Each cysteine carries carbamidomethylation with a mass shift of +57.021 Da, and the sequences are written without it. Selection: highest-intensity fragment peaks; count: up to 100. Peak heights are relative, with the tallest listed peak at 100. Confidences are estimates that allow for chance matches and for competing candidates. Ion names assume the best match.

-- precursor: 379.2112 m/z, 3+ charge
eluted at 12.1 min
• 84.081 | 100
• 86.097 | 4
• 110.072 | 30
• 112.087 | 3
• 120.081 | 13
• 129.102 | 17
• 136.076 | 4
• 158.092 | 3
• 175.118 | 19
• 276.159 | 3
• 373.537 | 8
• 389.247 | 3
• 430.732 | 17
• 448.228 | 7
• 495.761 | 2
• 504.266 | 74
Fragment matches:
84.081	imm(K-NH3)
86.097	imm(L/I)
112.087	imm(R-NH3)
120.081	imm(F)
158.092	y(1)-NH3
175.118	y(1)
373.537	parent-NH3(3+)
389.247	y(3)
430.732	b(7)(2+)
495.761	y(8)-NH3(2+)
504.266	y(8)(2+)
Peptide: KFGREELTR (secure)
Modifications: none; Molecular formula: C49H82N16O15; Calculated monoisotopic mass: 1134.6146 Da; Matched intensity: 80%; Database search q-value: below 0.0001; Source protein: Glutamate synthase [NADPH] large chain (gltB, A0A0H3CDU5); Location: 465-473; Observed mass: 1134.612 Da; Order not fixed by the main ion series: F2-E6

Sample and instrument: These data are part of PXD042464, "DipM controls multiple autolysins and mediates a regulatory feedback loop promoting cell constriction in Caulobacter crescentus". Taxon: Caulobacter vibrioides. Experimental condition: strain: NA1000 derivative; material: cells; extract: anti-FLAG co-immunoprecipitation after formaldehyde crosslinking. The peptides come from proteins digested with trypsin. Acquired on Q Exactive Plus with HCD.